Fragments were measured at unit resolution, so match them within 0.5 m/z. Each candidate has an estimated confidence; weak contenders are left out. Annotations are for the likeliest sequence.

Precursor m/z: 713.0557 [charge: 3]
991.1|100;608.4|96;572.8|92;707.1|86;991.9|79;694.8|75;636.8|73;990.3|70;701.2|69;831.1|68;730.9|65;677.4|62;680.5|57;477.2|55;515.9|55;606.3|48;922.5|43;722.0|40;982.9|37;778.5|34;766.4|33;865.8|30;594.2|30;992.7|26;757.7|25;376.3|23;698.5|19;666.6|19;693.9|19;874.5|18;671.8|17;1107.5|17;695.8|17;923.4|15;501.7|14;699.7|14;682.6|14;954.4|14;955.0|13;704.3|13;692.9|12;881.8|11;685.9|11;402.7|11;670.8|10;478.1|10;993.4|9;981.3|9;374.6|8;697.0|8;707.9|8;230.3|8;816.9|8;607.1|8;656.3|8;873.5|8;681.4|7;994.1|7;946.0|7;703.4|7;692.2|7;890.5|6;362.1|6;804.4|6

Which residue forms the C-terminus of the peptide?
K (lysine).

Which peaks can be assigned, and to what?
m/z 362.1: a1
m/z 376.3: y1
m/z 402.7: b3++
m/z 477.2: y2
m/z 478.1: y2 isotope
m/z 515.9: b5++
m/z 572.8: b6++
m/z 606.3: y3
m/z 607.1: y3 isotope
m/z 608.4: b7++
m/z 636.8: b8++
m/z 677.4: y4
m/z 680.5: b9++
m/z 707.1: precursor-H2O+++
m/z 722.0: b10-H2O++
m/z 730.9: b10++
m/z 766.4: b11++
m/z 778.5: y5
m/z 804.4: b3
m/z 831.1: b12++
m/z 874.5: y13++
m/z 881.8: b13++
m/z 922.5: y7
m/z 923.4: y7 isotope
m/z 993.4: y8
m/z 1107.5: y9

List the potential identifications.
[+229.1629]-C[+57.0215]K[+229.1629]GPENAGSTAETK[+229.1629], near certain